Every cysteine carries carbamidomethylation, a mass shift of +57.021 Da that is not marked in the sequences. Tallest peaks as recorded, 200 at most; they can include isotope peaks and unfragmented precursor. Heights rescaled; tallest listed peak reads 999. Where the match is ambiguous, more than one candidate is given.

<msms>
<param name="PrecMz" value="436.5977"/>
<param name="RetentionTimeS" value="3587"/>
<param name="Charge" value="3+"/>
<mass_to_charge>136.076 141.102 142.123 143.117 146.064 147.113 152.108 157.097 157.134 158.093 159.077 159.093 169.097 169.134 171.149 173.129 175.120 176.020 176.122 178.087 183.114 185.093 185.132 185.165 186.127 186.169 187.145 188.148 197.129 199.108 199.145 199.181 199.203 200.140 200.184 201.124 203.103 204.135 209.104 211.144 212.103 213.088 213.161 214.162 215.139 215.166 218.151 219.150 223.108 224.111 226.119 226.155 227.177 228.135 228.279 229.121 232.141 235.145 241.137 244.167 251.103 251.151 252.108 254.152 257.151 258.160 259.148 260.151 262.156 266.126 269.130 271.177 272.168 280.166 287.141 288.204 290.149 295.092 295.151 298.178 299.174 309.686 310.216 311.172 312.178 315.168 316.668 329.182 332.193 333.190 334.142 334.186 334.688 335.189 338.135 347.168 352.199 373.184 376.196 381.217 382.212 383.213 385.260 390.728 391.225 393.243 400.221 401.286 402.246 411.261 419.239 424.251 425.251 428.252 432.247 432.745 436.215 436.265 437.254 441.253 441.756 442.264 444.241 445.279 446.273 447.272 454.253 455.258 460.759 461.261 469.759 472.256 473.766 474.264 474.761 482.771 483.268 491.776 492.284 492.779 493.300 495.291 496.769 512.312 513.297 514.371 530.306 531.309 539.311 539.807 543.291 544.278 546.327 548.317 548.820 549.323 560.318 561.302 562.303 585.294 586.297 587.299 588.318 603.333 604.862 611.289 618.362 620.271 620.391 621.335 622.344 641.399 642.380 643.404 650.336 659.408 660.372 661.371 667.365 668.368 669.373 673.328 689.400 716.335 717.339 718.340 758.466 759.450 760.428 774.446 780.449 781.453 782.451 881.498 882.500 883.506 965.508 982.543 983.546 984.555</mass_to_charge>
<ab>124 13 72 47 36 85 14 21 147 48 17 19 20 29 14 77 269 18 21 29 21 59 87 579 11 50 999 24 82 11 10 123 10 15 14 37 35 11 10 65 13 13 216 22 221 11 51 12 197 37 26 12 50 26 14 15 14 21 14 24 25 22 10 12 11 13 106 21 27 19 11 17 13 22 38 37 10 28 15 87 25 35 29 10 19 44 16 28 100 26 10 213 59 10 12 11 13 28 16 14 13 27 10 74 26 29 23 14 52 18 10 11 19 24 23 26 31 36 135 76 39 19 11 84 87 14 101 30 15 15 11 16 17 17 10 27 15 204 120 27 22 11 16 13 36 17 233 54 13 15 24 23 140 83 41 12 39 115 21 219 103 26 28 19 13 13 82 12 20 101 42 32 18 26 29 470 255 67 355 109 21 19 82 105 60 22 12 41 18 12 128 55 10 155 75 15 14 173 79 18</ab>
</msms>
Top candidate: VLITTLHQNLR
Certainty: 99%
Other possibilities: none
Modified residues: none | Formula: C58H102N18O16 | Theoretical neutral mass: 1306.7721 Da | Mass error: -0.6 ppm | Share of listed intensity explained: 33% | Backbone bonds with an ion: 10 of 10 | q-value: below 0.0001 | Residues whose order the peaks leave open: none
Marked peaks:
- 158.09: y1-NH3
- 175.12: y1
- 176.12: y1 iso1
- 185.17: a2
- 186.17: a2 iso1
- 213.16: b2
- 214.16: b2 iso1
- 271.18: y2-NH3
- 288.20: y2
- 334.19: y5++
- 334.69: y5++ iso1
- 335.19: y5++ iso2
- 352.20: int. TLH
- 382.21: y6-NH3++
- 390.73: y6++
- 402.25: y3
- 432.25: y7-H2O++
- 441.25: y7++
- 441.76: y7++ iso1
- 482.77: y8-H2O++
- 483.27: y8-H2O++ iso1
- 491.78: y8++
- 530.31: y4
- 531.31: y4 iso1
- 539.31: y9-H2O++
- 539.81: y9-NH3++
- 548.32: y9++
- 548.82: y9++ iso1
- 549.32: y9++ iso2
- 604.86: y10++
- 650.34: y5-NH3
- 667.37: y5
- 668.37: y5 iso1
- 669.37: y5 iso2
- 780.45: y6
- 781.45: y6 iso1
- 782.45: y6 iso2
- 881.50: y7
- 882.50: y7 iso1
- 883.51: y7 iso2
- 982.54: y8
- 983.55: y8 iso1
- 984.56: y8 iso2

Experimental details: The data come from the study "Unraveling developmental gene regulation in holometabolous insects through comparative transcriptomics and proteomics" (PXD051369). Derived from Bombyx mori. Sample details: material: whole animal; time: pupa, day 3 post-pupation; stage: pupa. Digest: trypsin. The instrument was Orbitrap Exploris 480, and the fragmentation method was HCD.